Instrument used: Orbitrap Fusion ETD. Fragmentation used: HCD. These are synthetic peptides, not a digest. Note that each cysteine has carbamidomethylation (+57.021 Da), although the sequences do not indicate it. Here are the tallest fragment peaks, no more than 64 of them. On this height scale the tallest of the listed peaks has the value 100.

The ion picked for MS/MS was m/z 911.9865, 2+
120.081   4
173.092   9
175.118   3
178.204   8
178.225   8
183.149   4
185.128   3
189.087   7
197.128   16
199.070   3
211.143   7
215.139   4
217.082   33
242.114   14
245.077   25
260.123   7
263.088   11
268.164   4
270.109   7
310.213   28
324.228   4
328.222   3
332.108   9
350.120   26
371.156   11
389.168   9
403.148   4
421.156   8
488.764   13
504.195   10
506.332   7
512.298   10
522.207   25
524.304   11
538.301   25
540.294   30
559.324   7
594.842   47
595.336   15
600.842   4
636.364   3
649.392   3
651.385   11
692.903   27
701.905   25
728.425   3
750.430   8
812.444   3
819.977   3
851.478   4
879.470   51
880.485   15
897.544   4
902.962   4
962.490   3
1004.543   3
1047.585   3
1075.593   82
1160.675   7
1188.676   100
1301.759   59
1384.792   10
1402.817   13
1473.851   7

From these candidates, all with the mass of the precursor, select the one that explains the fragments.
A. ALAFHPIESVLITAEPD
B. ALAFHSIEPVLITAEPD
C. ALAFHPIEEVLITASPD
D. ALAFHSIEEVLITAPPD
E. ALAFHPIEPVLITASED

It is E, ALAFHPIEPVLITASED. Count of matched b and y ions: 4 for A, 2 for B, 5 for C, 2 for D and 18 for E.

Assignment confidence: 99%
Labelled peaks: b(11) at 1188.676, b(10) at 1075.593, b(12) at 1301.759, b(8) at 879.470, b(11)++ at 594.842, SE internal at 217.082, b(5) at 540.294, PVL internal at 310.213, b(13)-H2O++ at 692.903, y(3) at 350.120, b(13)++ at 701.905, b(10)++ at 538.301, y(2)-H2O at 245.077, y(5) at 522.207, PV internal at 197.128, b(11)++ iso1 at 595.336, b(8) iso1 at 880.485, TAS-H2O internal at 242.114, b(13) at 1402.817, b(9)++ at 488.764, b(12)++ at 651.385, y(2) at 263.088, a(5) at 512.298, b(13)-H2O at 1384.792, y(5)-H2O at 504.195, y(3)-H2O at 332.108, TA internal at 173.092, TASE internal at 389.168, b(7) at 750.430, y(4) at 421.156, b(14) at 1473.851, TAS internal at 260.123, a(11) at 1160.675, SE-CO internal at 189.087, PI internal at 211.143, PI-CO internal at 183.149, y(4)-H2O at 403.148, IT internal at 215.139, immonium F at 120.081, a(8) at 851.478, PIEPVL internal at 649.392, SE-H2O internal at 199.070, b(2) at 185.128, LIT internal at 328.222, b(14)-H2O++ at 728.425, a(10) at 1047.585